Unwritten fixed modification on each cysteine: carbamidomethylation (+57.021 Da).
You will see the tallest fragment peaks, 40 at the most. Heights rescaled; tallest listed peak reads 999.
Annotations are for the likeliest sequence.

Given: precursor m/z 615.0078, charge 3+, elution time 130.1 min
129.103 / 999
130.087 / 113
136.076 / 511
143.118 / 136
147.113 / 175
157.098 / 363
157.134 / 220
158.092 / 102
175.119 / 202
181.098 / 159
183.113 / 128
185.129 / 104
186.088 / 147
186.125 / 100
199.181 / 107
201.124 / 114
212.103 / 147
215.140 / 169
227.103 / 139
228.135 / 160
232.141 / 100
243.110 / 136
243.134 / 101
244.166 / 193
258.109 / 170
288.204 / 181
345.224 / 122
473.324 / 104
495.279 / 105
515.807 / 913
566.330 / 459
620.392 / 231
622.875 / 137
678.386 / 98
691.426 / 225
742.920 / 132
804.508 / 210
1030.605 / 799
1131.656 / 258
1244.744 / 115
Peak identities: 175.119 y1 | 232.141 y2 | 345.224 y3 | 473.324 y4 | 620.392 y5 | 691.426 y6 | 804.508 y7 | 1030.605 y9 | 515.807 y9^2+ | 1131.656 y10 | 566.330 y10^2+ | 1244.744 y11 | 622.875 y11^2+ | 157.098 b2 | 228.135 b3 | 158.092 y1-NH3 | 678.386 y12-H2O^2+ | 129.103 a2 | 157.134 internal-LA-CO | 185.129 internal-LA | 186.088 internal-AN | 215.140 internal-LT | 227.103 internal-PE | 243.110 internal-NQ | 243.134 internal-EL | 258.109 internal-QE
Candidate sequences:
  GVANQELTPELAFKLGR (very high, 99%)
PTMs: none
Formula: C82H135N23O25
Backbone bonds with an ion: 12 of 16
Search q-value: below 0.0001
From protein: Phosphoglucosamine mutase (glmM, P65704)
Position in protein: 12-28
Precursor neutral mass: 1842.002 Da

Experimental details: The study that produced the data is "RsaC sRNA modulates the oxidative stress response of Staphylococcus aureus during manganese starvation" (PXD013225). Derived from Staphylococcus aureus. Experimental condition: material: cytoplasmic proteins; method: label-free nanoLC-MS/MS. Peptides were produced with trypsin as the protease.